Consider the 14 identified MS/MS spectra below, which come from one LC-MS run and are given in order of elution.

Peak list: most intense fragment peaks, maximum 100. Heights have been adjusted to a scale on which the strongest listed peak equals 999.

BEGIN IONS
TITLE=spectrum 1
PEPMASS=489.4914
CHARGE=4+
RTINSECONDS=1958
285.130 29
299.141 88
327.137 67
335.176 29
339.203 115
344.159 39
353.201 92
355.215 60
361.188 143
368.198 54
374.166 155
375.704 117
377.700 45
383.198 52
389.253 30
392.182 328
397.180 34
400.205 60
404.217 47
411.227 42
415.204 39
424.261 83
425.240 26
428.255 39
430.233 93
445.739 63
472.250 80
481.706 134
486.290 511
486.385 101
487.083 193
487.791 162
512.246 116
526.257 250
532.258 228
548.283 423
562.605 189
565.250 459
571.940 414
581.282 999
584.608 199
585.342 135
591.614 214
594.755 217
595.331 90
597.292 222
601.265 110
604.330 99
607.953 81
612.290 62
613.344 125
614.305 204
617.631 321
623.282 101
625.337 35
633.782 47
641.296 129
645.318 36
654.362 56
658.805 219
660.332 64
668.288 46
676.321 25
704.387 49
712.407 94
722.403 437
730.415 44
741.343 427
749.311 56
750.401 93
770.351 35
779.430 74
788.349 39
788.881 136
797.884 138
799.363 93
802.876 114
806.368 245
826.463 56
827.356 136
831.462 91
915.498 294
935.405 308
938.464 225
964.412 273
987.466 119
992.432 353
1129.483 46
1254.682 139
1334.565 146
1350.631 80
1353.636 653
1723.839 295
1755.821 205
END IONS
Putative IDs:
- NVFLKSHHGEEERPEF | very strong
Taxon: Camelus dromedarius; Measured neutral mass: 1953.936 Da; Stretches of unproven order: K5-S6, P14-E15
Peak labels:
344.159: b3-NH3+
361.188: b3+
389.253: internal FLK
392.182: y3+
512.246: internal EERP
532.258: y13+++
548.283: y4+
565.250: y9++
581.282: y14+++
585.342: b5-NH3+
597.292: b15+++
614.305: y15+++
633.782: y10++
668.288: y11-H2O++
741.343: y12++
788.881: y13-H2O++
797.884: y13++
806.368: y6+
826.463: b7+
935.405: y7+
992.432: y8+
1129.483: y9+

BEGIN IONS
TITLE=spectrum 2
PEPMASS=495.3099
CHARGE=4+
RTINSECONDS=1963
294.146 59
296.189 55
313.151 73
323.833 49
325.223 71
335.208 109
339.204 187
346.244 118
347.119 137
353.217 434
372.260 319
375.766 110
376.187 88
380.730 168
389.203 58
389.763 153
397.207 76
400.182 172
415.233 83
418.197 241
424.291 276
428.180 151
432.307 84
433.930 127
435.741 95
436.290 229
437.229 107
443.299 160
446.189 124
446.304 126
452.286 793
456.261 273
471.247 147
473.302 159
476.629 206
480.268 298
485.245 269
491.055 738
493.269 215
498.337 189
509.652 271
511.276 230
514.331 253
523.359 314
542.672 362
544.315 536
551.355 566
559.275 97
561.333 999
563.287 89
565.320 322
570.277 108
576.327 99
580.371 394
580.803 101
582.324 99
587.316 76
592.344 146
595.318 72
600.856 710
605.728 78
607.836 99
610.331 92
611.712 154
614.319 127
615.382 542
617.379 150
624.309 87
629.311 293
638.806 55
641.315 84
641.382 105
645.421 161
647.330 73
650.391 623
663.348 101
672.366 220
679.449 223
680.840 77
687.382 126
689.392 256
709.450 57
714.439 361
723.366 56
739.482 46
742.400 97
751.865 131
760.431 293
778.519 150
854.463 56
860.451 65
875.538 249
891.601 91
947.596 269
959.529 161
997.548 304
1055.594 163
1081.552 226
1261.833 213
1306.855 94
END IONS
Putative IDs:
- (pyro)-QKIVVKVLKAQAQSQKAK | very strong
Measured neutral mass: 1977.210 Da; Stretches of unproven order: Q1-K2, A10-Q11, S14-Q15, K16-K18
Peak labels:
325.223: a3+
335.208: b3-H2O+
346.244: y3+
353.217: b3+
389.763: b7++
415.233: internal SQKA
424.291: a4+
433.930: y12+++
435.741: y8-H2O++
446.304: b8++
452.286: b4+
473.302: b13+++
476.629: y13+++
480.268: y9++
491.055: precursor-NH3++++
509.652: y14+++
523.359: a5+
542.672: y15+++
544.315: y10++
551.355: b5+
561.333: y5+
580.371: y16+++
592.344: y11-NH3++
600.856: y11++
641.382: y12-H2O++
645.421: b12++
650.391: y12++
672.366: y6-NH3+
679.449: b6+
689.392: y6+
709.450: b13++
714.439: y13++
760.431: y7+
778.519: b7+
891.601: b8+
959.529: y9+

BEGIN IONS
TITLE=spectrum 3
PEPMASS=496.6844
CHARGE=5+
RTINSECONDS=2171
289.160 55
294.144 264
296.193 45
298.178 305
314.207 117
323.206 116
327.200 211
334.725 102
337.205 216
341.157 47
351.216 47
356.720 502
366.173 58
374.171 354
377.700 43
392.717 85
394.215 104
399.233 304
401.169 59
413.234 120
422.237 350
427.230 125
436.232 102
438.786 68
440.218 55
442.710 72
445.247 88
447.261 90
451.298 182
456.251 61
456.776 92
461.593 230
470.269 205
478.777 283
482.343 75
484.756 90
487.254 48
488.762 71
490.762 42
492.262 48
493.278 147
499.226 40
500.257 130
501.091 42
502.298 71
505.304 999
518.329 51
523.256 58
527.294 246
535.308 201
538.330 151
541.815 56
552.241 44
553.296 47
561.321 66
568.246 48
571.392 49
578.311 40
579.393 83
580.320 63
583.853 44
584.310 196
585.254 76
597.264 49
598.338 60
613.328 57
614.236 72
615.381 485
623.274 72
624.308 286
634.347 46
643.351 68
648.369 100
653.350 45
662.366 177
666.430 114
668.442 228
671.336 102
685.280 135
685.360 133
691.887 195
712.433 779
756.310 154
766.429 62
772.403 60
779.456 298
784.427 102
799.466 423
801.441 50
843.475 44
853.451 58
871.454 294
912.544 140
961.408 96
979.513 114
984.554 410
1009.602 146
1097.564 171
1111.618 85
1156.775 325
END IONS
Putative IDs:
- ILSPRSKESVPEFPLSPPKKKD | strong
Taxon: Camelus dromedarius; Measured neutral mass: 2478.386 Da; Stretches of unproven order: I1-S3, P4-V10, P11-E12, K19-D22
Peak labels:
296.193: b3-H2O+
298.178: internal LSP
314.207: b3+
323.206: internal PPK
337.205: y9+++
356.720: y6++
374.171: internal PEF
445.247: internal FPLS
447.261: b8-H2O++
451.298: internal PPKK
456.776: y8++
461.593: y12+++
482.343: internal PKKK
487.254: internal EFPL
493.278: precursor-NH3^5
505.304: y9++
518.329: y4+
579.393: internal PPKKK
584.310: internal PEFPL
615.381: y5+
662.366: b12++
671.336: internal PEFPLS
685.360: internal PRSKES
691.887: y12++
712.433: y6+
784.427: b14++
799.466: y7+
912.544: y8+
1009.602: y9+

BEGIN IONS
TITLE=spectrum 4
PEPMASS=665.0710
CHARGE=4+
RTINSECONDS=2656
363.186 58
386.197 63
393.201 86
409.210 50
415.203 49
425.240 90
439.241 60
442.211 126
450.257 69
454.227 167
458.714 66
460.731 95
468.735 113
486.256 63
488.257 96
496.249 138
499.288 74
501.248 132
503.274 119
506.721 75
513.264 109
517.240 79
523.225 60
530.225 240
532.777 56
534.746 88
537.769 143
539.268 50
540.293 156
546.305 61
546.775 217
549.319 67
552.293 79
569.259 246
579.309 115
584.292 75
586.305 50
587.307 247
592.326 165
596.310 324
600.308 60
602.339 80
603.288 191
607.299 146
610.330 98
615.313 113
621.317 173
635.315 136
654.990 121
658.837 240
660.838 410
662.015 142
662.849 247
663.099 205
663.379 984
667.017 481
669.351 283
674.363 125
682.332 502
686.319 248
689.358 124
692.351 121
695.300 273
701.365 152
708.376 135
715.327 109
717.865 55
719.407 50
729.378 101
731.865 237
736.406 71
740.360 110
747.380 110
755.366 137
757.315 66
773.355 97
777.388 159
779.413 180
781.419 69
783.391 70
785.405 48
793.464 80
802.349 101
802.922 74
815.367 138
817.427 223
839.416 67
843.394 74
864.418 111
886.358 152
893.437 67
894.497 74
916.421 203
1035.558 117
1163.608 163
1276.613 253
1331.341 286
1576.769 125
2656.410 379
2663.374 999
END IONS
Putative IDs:
- IYSHYKQATVGDVNTERPGM(ox)LDF | strong
Taxon: Camelus dromedarius; Measured neutral mass: 2656.255 Da; Stretches of unproven order: I1-H4, Y5-Q7, G11-D12, E16-R17, P18-M20, L21-F23
Peak labels:
460.731: b7++
488.257: b13+++
496.249: b8++
501.248: b4+
523.225: y4-H2O+
530.225: internal PGM(ox)LD
537.769: b9-H2O++
546.775: b9++
587.307: b10-H2O++
596.310: b10++
654.990: b17+++
682.332: b12++
695.300: y6+
731.865: b13++
755.366: b20+++
839.416: b15++
1276.613: y11-H2O+
1576.769: b14+

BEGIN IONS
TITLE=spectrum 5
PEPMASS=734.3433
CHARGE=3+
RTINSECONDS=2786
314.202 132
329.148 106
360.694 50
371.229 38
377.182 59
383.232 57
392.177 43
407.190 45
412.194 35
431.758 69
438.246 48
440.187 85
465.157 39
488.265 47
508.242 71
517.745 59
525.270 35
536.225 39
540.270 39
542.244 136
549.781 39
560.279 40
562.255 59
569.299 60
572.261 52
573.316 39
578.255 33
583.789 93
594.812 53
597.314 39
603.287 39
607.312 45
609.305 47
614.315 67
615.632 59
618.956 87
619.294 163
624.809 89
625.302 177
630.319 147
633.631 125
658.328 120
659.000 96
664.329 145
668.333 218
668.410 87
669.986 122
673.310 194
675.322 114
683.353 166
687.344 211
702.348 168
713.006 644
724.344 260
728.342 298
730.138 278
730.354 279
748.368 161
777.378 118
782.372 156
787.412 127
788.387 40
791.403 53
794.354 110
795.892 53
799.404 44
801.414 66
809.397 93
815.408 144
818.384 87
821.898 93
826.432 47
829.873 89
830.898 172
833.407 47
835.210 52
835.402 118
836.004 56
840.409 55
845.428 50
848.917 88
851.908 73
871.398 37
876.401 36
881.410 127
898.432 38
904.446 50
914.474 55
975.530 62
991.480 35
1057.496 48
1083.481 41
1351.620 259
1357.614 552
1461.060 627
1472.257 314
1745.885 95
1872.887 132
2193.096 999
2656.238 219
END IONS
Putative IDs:
- SSGAHGEEGSARM(ox)WKALTYF | strong
Taxon: Camelus dromedarius; Measured neutral mass: 2200.008 Da; Stretches of unproven order: S2-H5, G6-E7, E8-K15, L17-T18, Y19-F20
Peak labels:
329.148: y2+
412.194: y3-H2O+
440.187: b5+
525.270: y4-H2O+
607.312: y9-H2O++
614.315: y5+
713.006: precursor-CH4SO+++
728.342: precursor-H2O+++
788.387: y13++
794.354: b15++
829.873: b16++
881.410: y15++
1057.496: y19++
1872.887: b18+

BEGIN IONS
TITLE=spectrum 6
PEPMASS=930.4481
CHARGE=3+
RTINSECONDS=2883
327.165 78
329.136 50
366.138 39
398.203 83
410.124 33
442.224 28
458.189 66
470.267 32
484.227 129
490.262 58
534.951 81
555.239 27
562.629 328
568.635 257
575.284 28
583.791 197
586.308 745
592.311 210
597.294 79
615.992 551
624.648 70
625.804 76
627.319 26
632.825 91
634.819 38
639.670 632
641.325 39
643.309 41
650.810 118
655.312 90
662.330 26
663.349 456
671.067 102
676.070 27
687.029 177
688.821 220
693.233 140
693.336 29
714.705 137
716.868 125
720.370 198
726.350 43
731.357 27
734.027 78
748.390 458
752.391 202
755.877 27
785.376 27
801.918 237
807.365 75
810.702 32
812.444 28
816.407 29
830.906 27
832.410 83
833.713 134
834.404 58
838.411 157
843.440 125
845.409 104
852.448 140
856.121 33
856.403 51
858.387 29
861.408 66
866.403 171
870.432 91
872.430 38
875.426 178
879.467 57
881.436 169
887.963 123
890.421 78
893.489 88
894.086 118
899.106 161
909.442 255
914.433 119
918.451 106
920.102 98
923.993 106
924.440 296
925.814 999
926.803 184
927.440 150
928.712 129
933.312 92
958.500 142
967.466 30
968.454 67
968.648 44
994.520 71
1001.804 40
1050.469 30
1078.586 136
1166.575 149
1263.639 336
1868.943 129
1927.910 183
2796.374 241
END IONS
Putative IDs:
- (ac)-SQAEFEKAAEEVKHLKTKPADDEM(ox) | strong
Taxon: Camelus dromedarius; Measured neutral mass: 2788.322 Da; Stretches of unproven order: S1-E4, F5-K7, A8-K13, H14-L15, K16-K18, P19-D21, D22-M24
Peak labels:
410.124: y3+
458.189: b4+
650.810: y11++
693.233: y6+
755.877: y13-NH3++
870.432: b15++
924.440: precursor-H2O+++
1050.469: y9+
1166.575: y20++
1927.910: y17+

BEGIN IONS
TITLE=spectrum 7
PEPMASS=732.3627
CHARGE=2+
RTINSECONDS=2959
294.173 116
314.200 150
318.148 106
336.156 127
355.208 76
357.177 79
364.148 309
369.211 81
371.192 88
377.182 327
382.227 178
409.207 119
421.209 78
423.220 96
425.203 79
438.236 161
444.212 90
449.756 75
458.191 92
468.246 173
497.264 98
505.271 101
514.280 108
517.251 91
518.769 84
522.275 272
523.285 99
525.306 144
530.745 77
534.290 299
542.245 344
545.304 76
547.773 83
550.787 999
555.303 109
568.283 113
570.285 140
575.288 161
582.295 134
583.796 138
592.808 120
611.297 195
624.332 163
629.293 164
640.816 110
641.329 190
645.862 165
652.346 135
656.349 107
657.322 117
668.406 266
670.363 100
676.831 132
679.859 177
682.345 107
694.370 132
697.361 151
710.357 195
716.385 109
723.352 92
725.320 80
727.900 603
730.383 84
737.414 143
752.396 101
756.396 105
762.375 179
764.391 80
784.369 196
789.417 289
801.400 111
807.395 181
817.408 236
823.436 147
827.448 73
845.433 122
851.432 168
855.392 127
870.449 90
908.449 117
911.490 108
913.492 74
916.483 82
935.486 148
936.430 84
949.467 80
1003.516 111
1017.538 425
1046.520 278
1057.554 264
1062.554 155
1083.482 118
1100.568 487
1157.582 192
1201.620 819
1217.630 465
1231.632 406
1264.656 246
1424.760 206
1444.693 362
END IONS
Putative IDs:
- DFTPSVHASLDKF | very strong
Measured neutral mass: 1462.711 Da; Stretches of unproven order: D1-F2, H7-A8, S9-L10, D11-F13
Peak labels:
336.156: a3+
364.148: b3+
409.207: y3+
550.787: y10++
629.293: b6-H2O+
640.816: b12-H2O++
723.352: precursor-H2O++
817.408: y7+
855.392: b8+
916.483: y8+
1003.516: y9+
1100.568: y10+
1201.620: y11+

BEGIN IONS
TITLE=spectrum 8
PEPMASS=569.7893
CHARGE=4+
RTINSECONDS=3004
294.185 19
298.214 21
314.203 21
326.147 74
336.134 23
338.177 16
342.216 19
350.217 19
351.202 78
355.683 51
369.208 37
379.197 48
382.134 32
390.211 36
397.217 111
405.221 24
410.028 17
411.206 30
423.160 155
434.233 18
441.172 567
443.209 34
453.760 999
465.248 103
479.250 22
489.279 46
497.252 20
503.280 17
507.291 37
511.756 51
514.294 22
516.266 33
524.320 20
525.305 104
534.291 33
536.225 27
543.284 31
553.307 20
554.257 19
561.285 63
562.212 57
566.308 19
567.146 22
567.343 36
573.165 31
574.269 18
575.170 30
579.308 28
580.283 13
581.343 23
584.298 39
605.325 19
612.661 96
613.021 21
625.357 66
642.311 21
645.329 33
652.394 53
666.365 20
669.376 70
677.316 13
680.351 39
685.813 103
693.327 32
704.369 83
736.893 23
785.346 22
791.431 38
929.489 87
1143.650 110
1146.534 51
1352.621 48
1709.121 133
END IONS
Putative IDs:
- SHTDIRVPDFSDYRRAEVL | strong
Taxon: Camelus dromedarius; Measured neutral mass: 2275.128 Da; Stretches of unproven order: S1-T3, P8-D12, Y13-R14, R15-L19
Peak labels:
294.185: y5++
326.147: b3+
355.683: b6++
405.221: b7++
423.160: b4-H2O+
441.172: b4+
453.760: y7++
554.257: b5+
562.212: internal PDFSD
612.661: y15+++
677.316: b12-NH3++
685.813: b12++
693.327: b6-NH3+
791.431: b7-H2O+
1352.621: b12-H2O+

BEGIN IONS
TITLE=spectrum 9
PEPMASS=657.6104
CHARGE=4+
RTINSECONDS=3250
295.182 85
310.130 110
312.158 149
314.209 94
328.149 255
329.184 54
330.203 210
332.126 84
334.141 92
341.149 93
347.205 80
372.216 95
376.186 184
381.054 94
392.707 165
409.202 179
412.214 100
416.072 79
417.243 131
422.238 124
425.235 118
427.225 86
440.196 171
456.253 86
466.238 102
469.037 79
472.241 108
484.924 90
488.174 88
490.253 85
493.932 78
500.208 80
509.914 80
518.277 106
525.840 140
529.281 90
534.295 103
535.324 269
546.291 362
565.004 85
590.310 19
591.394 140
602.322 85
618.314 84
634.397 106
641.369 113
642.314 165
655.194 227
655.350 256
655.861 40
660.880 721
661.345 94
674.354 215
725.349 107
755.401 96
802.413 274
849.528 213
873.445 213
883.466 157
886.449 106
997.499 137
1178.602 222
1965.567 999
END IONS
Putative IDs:
- (ac)-SQIRDLQGGKAFGLLKAQQEERL | strong
Taxon: Camelus dromedarius; Measured neutral mass: 2626.412 Da; Stretches of unproven order: S1-D5, K10-L14, L15-K16, E21-L23
Peak labels:
372.216: y9+++
392.707: y6-H2O++
417.243: y3+
490.253: b9-H2O++
546.291: y4+
590.310: b11-NH3++
642.314: b5+
674.354: y5+
755.401: b6+
802.413: y6+
873.445: y7+
883.466: b7+
997.499: b9+

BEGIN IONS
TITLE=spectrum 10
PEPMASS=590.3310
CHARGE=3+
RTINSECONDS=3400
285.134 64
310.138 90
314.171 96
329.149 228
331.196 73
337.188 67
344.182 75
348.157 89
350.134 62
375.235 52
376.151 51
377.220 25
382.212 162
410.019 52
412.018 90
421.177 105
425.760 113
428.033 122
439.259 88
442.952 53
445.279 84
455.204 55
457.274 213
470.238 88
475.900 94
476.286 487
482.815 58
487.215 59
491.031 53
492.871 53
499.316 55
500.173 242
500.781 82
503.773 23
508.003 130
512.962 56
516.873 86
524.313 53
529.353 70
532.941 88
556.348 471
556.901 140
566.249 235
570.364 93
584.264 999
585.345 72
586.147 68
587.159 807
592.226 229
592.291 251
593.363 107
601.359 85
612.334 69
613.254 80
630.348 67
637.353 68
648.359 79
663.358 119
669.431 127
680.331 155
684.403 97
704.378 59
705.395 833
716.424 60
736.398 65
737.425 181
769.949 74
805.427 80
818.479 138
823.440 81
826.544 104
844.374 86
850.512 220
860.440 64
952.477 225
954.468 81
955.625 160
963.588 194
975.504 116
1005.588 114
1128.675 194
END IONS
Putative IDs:
- PNGLSDPYVKLKLIPD | very strong
Taxon: Camelus dromedarius; Measured neutral mass: 1767.971 Da; Stretches of unproven order: P1-L4, S5-D6, P7-Y8, K10-K12
Peak labels:
344.182: y3+
376.151: internal DPY
382.212: b4+
439.259: y4-H2O+
457.274: y4+
566.249: b6-H2O+
584.264: b6+
593.363: y10++
648.359: b12-NH3++
769.949: b14++
818.479: b15++
826.544: y7+
844.374: b8+

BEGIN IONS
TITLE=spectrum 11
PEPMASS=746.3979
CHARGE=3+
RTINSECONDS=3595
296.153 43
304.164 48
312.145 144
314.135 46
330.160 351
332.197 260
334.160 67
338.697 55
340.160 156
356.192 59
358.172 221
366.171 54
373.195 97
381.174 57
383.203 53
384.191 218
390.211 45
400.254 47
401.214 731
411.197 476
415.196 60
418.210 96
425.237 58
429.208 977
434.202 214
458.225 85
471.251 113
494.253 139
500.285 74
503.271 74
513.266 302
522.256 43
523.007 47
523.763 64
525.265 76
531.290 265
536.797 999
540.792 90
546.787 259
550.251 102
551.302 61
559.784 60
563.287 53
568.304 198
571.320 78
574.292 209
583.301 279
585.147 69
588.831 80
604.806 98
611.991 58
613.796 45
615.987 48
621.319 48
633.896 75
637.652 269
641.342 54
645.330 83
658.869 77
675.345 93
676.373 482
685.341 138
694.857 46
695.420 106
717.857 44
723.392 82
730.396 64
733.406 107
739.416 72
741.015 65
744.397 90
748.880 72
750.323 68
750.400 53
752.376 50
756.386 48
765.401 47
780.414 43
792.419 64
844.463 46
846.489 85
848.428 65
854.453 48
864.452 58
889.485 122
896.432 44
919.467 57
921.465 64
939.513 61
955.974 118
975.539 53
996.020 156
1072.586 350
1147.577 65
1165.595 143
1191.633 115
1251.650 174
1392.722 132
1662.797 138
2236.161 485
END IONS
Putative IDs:
- FVGNLNFSKSAPELKTGISDL | very strong
Taxon: Camelus dromedarius; Measured neutral mass: 2236.172 Da; Stretches of unproven order: F1-G3, S8-A11, K15-I18, D20-L21
Peak labels:
304.164: b3+
334.160: y3+
390.211: a4+
400.254: internal LKTG
418.210: b4+
531.290: b5+
536.797: y10++
574.292: b11-H2O++
583.301: b11++
645.330: b6+
723.392: y14++
733.406: y7+
846.489: y8+
975.539: y9+
996.020: b19++
1072.586: y10+
1147.577: b11-H2O+
1165.595: b11+

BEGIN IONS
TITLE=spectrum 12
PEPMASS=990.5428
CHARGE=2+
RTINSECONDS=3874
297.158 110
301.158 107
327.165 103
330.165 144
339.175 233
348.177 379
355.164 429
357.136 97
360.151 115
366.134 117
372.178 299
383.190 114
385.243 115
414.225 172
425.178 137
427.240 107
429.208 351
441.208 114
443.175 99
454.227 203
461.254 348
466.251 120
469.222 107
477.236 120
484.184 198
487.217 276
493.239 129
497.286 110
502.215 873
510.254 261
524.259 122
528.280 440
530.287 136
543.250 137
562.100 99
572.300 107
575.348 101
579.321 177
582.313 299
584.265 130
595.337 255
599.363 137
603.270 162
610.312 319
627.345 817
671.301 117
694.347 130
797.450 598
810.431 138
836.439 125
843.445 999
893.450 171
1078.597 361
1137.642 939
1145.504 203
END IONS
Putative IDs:
- VVNTNVPRASVPDGLLSEL | strong
Taxon: Camelus dromedarius; Measured neutral mass: 1979.071 Da; Stretches of unproven order: V1-N5, P7-V11, P12-L15, S17-L19
Peak labels:
330.165: y3-H2O+
348.177: y3+
383.190: internal PDGL
429.208: internal VNTN
461.254: y4+
528.280: b5+
610.312: b6-NH3+
627.345: b6+
843.445: y8+
1137.642: b11+

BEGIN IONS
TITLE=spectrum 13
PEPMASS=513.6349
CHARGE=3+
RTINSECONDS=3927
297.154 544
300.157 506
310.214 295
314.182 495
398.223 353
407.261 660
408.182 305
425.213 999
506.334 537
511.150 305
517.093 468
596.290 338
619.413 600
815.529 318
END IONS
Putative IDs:
- AEVPQAQPVLVFKL | strong
Taxon: Camelus dromedarius; Measured neutral mass: 1537.883 Da; Stretches of unproven order: A1-V3, P4-Q7, P8-V9, F12-L14
Peak labels:
297.154: internal PQA
300.157: b3+
310.214: y5++
407.261: y3+
425.213: internal PQAQ
506.334: y4+
619.413: y5+
815.529: y7+

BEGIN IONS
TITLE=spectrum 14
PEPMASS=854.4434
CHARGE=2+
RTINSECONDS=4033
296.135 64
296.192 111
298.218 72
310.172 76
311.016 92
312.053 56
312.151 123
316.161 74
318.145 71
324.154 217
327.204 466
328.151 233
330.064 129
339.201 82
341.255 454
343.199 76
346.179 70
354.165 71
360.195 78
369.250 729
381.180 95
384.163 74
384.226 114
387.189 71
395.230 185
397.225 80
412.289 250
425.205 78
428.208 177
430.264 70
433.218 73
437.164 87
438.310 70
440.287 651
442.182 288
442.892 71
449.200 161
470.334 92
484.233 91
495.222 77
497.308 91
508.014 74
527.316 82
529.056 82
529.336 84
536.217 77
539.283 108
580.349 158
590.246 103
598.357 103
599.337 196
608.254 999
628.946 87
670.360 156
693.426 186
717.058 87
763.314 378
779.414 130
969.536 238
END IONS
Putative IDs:
- ALAIAGTLKFNPETDF | strong
Measured neutral mass: 1706.872 Da; Stretches of unproven order: A1-I4, L8-N11, P12-F16
Peak labels:
328.151: internal PET
341.255: a4+
343.199: internal IAGT
369.250: b4+
412.289: a5+
440.287: b5+
497.308: b6+
580.349: b7-H2O+
590.246: y5-H2O+
598.357: b7+
608.254: y5+
693.426: b8-H2O+

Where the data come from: The material is from Camelus dromedarius. Sample conditions: run type: fraction series; material: supraoptic nucleus; setting: winter; extract: aqueous 2,5-dihydroxybenzoic acid extract, C18 HPLC fraction. The spectra come from peptides that were not subjected to protease digestion. The instrument in this experiment was impact HD.